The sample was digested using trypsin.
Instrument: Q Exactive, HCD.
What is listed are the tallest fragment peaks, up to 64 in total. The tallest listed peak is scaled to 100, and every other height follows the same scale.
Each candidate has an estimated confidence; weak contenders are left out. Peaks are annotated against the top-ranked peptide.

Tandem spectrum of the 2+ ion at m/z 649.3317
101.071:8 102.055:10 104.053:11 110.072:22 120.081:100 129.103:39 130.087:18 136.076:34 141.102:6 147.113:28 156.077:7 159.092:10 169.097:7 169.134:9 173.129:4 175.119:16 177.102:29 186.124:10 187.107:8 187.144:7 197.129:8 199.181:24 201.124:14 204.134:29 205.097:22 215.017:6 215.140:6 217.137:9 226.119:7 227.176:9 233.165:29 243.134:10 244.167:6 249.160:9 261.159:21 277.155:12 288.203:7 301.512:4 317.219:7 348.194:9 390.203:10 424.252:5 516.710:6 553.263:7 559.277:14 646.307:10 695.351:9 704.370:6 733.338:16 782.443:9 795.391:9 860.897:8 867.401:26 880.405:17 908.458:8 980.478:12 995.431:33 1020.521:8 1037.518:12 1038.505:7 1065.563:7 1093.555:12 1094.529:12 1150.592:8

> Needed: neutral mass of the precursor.
1296.649 Da, from (m/z − 1.00728) × 2.

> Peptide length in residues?
10 amino acid residues.

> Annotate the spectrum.
147.113 y1
553.263 y4
795.391 y6
908.458 y7
1150.592 y9
261.159 b2
390.203 b3
1037.518 b8
129.103 y1-H2O
130.087 y1-NH3
233.165 a2
102.055 imm E
120.081 imm F
136.076 imm Y

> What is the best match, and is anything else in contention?
  FLELLEYENK [0.90]